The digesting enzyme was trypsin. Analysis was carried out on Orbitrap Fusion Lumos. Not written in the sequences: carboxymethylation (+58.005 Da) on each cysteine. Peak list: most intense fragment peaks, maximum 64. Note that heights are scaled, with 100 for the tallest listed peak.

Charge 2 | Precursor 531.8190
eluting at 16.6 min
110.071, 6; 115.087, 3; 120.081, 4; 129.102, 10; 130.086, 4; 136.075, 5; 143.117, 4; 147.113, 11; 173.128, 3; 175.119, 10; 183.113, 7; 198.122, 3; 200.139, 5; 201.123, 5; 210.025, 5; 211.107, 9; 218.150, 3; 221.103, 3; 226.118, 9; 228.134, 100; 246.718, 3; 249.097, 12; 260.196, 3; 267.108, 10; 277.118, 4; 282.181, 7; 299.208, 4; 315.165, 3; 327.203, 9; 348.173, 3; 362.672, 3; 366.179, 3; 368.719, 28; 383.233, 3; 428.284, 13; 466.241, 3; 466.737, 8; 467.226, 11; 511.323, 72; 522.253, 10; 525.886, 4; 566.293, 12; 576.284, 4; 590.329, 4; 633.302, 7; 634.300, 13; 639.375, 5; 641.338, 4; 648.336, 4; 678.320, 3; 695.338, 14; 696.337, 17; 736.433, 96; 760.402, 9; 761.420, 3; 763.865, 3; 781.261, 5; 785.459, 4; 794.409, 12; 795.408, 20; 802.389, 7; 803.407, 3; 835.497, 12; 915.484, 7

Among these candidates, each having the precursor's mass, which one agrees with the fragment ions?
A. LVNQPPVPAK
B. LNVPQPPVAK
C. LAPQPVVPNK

The peptide is LNVPQPPVAK (B). The counts of b and y ions that match are 6 for A, 9 for B and 3 for C.

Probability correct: 99%
Peak identities: 129.102 is y1-H2O, 130.086 is y1-NH3, 147.113 is y1, 198.122 is internal PQ-CO, 200.139 is a2, 201.123 is y2-NH3, 211.107 is b2-NH3, 218.150 is y2, 226.118 is internal PQ, 228.134 is b2, 299.208 is a3, 327.203 is b3, 368.719 is y7++, 511.323 is y5, 590.329 is internal PQPPVA, 639.375 is y6, 736.433 is y7, 835.497 is y8